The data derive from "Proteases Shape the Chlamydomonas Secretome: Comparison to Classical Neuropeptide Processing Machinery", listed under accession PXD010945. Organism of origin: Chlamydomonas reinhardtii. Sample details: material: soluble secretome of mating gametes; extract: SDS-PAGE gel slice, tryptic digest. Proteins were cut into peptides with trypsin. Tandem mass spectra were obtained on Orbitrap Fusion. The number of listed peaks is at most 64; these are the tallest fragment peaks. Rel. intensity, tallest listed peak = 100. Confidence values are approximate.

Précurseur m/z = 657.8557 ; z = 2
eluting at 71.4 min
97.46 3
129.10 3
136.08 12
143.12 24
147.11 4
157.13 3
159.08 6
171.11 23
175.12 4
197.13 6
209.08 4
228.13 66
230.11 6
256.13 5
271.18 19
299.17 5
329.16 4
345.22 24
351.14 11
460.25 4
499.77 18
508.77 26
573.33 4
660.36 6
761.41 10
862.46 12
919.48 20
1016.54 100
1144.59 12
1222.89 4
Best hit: AVGAPGTTSLDGLR
Match probability: 99%
Chemical formula: C55H95N17O20
Theoretical neutral mass: 1313.6939 Da
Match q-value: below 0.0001
Measured neutral mass: 1313.697 Da
Order not fixed by the main ion series: A1-V2, G12-L13
Fragment assignments:
97.46 3 [none]
129.10 3 [none]
136.08 12 [none]
143.12 24 [a2]
147.11 4 [none]
157.13 3 [none]
159.08 6 [internal GT]
171.11 23 [b2]
175.12 4 [y1]
197.13 6 [none]
209.08 4 [none]
228.13 66 [b3]
230.11 6 [none]
256.13 5 [internal PGT]
271.18 19 [y2-NH3]
299.17 5 [b4]
329.16 4 [none]
345.22 24 [y3]
351.14 11 [none]
460.25 4 [y4]
499.77 18 [y10-H2O²⁺]
508.77 26 [y10²⁺]
573.33 4 [y5]
660.36 6 [y6]
761.41 10 [y7]
862.46 12 [y8]
919.48 20 [y9]
1016.54 100 [y10]
1144.59 12 [y12]
1222.89 4 [none]